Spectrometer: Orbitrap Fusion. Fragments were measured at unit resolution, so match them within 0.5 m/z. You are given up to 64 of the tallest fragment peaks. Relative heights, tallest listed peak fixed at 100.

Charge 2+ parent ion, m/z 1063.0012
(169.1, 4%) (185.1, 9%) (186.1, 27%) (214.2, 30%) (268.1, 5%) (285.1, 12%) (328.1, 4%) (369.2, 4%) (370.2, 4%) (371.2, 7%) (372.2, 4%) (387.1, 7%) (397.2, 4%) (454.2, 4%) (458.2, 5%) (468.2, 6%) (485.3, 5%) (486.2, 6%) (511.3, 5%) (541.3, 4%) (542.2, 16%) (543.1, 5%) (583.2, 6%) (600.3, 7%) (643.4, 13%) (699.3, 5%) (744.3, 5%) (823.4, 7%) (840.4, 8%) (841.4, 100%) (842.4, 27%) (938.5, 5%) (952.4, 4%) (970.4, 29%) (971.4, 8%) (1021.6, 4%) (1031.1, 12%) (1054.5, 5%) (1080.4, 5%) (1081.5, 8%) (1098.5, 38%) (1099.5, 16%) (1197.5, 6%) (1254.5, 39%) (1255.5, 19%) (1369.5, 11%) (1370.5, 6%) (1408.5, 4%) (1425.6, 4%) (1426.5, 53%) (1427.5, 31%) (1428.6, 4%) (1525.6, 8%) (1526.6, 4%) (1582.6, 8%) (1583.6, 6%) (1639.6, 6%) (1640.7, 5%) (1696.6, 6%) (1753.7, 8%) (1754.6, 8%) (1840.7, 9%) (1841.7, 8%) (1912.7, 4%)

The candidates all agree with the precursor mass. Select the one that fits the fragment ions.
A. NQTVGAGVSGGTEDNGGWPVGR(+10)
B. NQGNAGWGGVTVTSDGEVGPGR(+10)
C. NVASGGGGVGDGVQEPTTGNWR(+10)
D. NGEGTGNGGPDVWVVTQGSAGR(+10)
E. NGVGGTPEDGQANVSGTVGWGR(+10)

C.

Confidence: 99%
Peak assignments: 185.1 = y_1 | 186.1 = a_2 | 214.2 = b_2 | 268.1 = b_3-NH3 | 285.1 = b_3 | 371.2 = y_2 | 458.2 = a_6 | 485.3 = y_3 | 486.2 = b_6 | 542.2 = y_4 | 583.2 = b_8-NH3 | 600.3 = b_8 | 643.4 = y_5 | 699.3 = b_9 | 744.3 = y_6 | 823.4 = y_7-H2O | 840.4 = y_17-H2O²⁺ or y_17-NH3²⁺ | 841.4 = y_7 | 842.4 = y_7 M+1 | 952.4 = y_8-H2O | 970.4 = y_8 | 971.4 = y_8 M+1 | 1080.4 = y_9-H2O | 1081.5 = y_9-NH3 | 1098.5 = y_9 | 1099.5 = y_9 M+1 | 1197.5 = y_10 | 1254.5 = y_11 | 1255.5 = y_11 M+1 | 1369.5 = y_12 | 1370.5 = y_12 M+1 | 1408.5 = y_13-H2O | 1426.5 = y_13 | 1427.5 = y_13 M+1 | 1525.6 = y_14 | 1526.6 = y_14 M+1 | 1582.6 = y_15 | 1639.6 = y_16 | 1696.6 = y_17 | 1753.7 = y_18 | 1840.7 = y_19 | 1841.7 = y_19 M+1